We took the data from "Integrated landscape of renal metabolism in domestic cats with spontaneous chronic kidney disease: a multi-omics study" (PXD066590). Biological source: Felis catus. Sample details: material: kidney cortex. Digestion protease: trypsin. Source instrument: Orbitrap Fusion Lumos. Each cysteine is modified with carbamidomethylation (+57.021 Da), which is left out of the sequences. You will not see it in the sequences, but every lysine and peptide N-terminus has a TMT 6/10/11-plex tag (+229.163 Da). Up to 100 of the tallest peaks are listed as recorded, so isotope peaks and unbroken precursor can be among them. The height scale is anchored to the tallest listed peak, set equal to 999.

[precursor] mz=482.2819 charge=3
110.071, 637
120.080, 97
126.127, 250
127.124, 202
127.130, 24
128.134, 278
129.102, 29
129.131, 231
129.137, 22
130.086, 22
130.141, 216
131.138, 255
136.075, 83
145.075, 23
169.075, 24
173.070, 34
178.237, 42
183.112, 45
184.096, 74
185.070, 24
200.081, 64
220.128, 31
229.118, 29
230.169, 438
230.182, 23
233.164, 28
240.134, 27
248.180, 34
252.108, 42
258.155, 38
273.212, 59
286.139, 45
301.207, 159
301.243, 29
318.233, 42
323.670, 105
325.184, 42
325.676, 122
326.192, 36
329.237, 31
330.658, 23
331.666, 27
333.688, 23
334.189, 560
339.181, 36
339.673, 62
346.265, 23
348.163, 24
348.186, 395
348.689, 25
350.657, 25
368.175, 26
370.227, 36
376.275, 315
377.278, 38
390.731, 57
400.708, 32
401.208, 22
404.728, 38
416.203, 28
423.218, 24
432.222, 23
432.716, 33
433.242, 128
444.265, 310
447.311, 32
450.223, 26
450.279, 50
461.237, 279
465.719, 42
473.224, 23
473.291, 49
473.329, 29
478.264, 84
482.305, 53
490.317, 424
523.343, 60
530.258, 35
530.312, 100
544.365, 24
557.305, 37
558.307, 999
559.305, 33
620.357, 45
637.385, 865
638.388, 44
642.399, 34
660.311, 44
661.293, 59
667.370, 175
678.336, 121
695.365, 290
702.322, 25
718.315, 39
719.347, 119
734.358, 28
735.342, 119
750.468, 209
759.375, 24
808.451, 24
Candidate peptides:
1. VDNHLFNK, 0.99
Elemental formula: C60[13C]8H107N15[15N]2O17
Theoretical neutral mass: 1443.8240 Da
Error: -0.1 ppm
Share of listed intensity explained: 67%
Backbone bonds with an ion: 7 of 7
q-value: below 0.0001
Neutral mass: 1443.824 Da
Stretches of unproven order: none
Labelled peaks: 110.071 -> imm H; 120.080 -> imm F; 126.127 -> reporter; 127.124 -> reporter; 127.130 -> reporter; 128.134 -> reporter; 129.131 -> reporter; 129.137 -> reporter; 130.141 -> reporter; 131.138 -> reporter; 230.169 -> intact tag; 252.108 -> internal-NH; 301.243 -> a1; 329.237 -> b1; 339.181 -> b4-H2O²⁺; 339.673 -> b4-NH3²⁺; 348.186 -> b4²⁺; 348.689 -> b4²⁺ M+1; 376.275 -> y1; 377.278 -> y1 M+1; 404.728 -> b5²⁺; 444.265 -> b2; 473.291 -> y2-NH3; 478.264 -> b6²⁺; 490.317 -> y2; 530.312 -> a3; 558.307 -> b3; 559.305 -> b3 M+1; 620.357 -> y3-NH3; 637.385 -> y3; 638.388 -> y3 M+1; 667.370 -> a4; 678.336 -> b4-NH3; 695.365 -> b4; 750.468 -> y4; 808.451 -> b5